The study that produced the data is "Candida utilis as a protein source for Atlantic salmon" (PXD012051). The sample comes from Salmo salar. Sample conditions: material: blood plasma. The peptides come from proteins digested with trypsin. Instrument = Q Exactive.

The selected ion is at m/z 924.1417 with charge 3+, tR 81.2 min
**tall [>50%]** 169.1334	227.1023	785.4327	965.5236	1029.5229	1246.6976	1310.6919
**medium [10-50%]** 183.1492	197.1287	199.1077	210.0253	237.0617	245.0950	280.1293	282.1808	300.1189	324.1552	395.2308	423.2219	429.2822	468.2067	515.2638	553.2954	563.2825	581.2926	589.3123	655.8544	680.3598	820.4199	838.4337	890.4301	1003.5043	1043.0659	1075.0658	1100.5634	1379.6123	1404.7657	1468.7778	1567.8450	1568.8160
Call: EAPEPVPDSPAIVSAPLAPM(+15.99)PVC(+57.02)PGKK
Chance of being right: 0.90
Modifications: oxidation on M20 and carbamidomethylation on C23 | Theoretical neutral mass: 2769.4081 Da | Backbone bonds with an ion: 8 of 26 | Protein: Alpha-2-HS-glycoprotein 2 (ahsg2, A0A1S3R078) | Taxon: Salmo salar | Order taken from the database: E1-I12, S14-A15, P16-L17, P19-M20, P21-V22, P24-K27
Matched peaks: 1029.5229: y9 | 785.4327: y7 | 1246.6976: y12-CH4SO | 965.5236: y9-CH4SO | 1310.6919: y12 | 282.1808: int. PAI | 581.2926: int. PDSPAI | 324.1552: int. PEP | 429.2822: y4 | 515.2638: y9 2+ | 423.2219: int. PEPV | 468.2067: int. PDSPA | 589.3123: y5 | 1468.7778: y14 | 1404.7657: y14-CH4SO | 300.1189: int. PDS | 280.1293: b3-H2O | 1100.5634: y10 | 1567.8450: y15 | 655.8544: y12 2+